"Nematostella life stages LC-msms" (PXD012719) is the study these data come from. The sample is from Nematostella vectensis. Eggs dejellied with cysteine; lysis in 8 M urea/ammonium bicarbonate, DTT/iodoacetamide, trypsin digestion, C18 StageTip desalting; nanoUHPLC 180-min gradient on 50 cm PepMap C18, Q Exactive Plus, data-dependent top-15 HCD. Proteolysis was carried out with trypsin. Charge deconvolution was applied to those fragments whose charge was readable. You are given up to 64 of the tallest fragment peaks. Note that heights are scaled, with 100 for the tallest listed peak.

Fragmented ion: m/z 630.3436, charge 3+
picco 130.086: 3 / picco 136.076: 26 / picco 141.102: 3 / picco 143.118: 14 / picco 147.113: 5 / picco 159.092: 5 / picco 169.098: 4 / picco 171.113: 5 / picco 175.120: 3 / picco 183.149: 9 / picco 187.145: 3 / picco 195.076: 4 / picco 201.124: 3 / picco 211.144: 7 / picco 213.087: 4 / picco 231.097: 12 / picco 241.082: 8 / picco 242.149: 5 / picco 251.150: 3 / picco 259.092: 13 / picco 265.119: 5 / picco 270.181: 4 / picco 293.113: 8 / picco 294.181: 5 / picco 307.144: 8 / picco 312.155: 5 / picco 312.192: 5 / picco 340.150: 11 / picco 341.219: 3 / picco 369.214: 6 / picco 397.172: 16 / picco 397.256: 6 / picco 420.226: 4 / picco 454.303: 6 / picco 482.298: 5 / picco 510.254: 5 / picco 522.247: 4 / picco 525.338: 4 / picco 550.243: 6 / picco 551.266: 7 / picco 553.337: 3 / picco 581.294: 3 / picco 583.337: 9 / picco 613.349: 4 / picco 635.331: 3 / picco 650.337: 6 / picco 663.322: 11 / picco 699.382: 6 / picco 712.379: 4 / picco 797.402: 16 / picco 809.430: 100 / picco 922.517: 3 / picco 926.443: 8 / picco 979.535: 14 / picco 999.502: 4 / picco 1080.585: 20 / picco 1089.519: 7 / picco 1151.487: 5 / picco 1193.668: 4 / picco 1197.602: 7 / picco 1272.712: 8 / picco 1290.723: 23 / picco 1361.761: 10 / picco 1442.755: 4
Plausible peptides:
  EEVGIAPLTGIPEWHLK, probability 0.99
PTMs: none; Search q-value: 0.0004; From protein: NADH dehydrogenase [ubiquinone] iron-sulfur protein 4, mitochondrial (NEMVEDRAFT_v1g236104, A7SYP5); Protein positions: 50-66
Annotated peaks: 147.113 (y1); 397.256 (y3); 583.337 (y4); 712.379 (y5); 922.517 (y7); 979.535 (y8); 1193.668 (y10); 1290.723 (y11); 1361.761 (y12); 259.092 (b2); 1080.585 (b11); 130.086 (y1-NH3); 1272.712 (y11-H2O); 241.082 (b2-H2O); 340.150 (b3-H2O); 397.172 (b4-H2O); 510.254 (b5-H2O); 581.294 (b6-H2O); 231.097 (a2); 141.102 (int(AP-CO)); 143.118 (int(GI-CO)); 169.098 (int(AP)); 171.113 (int(GI)); 183.149 (int(PL-CO)); 211.144 (int(PL)); 242.149 (int(GIA)); 251.150 (int(HL)); 270.181 (int(VGI)); 294.181 (int(PLT-H2O)); 312.192 (int(PLT)); 341.219 (int(VGIA)); 369.214 (int(PLTG)); 482.298 (int(PLTGI)); 550.243 (int(PEWH)); 663.322 (int(PEWHL)); 159.092 (imm(W))